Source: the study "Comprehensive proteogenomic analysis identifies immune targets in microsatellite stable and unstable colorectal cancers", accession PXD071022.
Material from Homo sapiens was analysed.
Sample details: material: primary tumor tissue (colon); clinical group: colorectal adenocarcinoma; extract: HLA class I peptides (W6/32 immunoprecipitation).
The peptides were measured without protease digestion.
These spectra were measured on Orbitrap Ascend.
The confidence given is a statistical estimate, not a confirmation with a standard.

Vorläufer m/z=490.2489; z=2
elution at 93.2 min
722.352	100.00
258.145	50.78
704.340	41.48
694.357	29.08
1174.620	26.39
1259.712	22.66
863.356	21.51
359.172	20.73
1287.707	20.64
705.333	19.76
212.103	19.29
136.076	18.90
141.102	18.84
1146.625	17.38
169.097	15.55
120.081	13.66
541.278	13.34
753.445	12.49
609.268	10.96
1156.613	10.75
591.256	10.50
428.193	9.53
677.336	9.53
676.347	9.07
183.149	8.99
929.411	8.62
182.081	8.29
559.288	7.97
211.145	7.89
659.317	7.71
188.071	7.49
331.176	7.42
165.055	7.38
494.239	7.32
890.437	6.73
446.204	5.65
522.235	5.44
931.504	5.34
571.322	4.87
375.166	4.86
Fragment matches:
258.145  y3 +PAA
375.166  b3 +YPN
522.235  b4 +F
609.268  b5 +S
722.352  b6 +L
890.437  b8 +PA
591.256  b5-H2O
704.340  b6-H2O
494.239  a4
694.357  a6
141.102  int. PA-CO
169.097  int. PA
183.149  int. LP-CO
211.145  int. LP
212.103  int. PN
359.172  int. PNF
446.204  int. PNFS
559.288  int. PNFSL
120.081  imm. F
136.076  imm. Y
Top candidate: YPNFSLPAA 98%
PTMs: none; Calculated monoisotopic mass: 978.4811 Da; Share of listed intensity explained: 62%; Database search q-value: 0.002; Measured neutral mass: 978.483 Da; Order not fixed by the main ion series: Y1-N3, P7-A8